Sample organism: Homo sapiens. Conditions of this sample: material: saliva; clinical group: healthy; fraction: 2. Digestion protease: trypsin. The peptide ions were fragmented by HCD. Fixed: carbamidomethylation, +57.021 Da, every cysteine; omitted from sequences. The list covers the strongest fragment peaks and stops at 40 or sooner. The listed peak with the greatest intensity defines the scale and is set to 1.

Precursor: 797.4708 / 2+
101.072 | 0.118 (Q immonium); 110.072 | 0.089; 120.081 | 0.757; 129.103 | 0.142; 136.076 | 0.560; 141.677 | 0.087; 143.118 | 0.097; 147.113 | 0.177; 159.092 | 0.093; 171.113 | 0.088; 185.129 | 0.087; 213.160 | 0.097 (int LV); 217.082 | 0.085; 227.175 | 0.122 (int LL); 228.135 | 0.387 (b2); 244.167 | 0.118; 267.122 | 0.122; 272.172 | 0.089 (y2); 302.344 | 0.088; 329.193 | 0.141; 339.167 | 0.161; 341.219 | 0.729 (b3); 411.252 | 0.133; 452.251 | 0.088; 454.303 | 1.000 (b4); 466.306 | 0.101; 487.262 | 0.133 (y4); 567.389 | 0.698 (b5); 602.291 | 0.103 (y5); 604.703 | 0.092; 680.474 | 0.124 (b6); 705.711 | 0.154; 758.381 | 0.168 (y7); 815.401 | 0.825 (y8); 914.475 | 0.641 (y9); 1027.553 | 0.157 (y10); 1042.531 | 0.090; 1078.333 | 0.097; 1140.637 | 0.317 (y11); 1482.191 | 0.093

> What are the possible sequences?
[+43.0058]-ALLLLLVGGVDQSPR
Match probability: 99%
Next best: n/a

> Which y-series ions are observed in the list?
y2, y4, y5, y7, y8, y9, y10 and y11.

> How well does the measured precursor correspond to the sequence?
The theoretical m/z is 797.4698, which gives an error of +1.3 ppm.

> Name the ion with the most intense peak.
m/z 454.303, ion b4, the first 4 residues (ALLL), charge 1+.

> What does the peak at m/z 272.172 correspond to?
The m/z 272.172 peak is y2, meaning the last 2 residues (PR), charge 1+.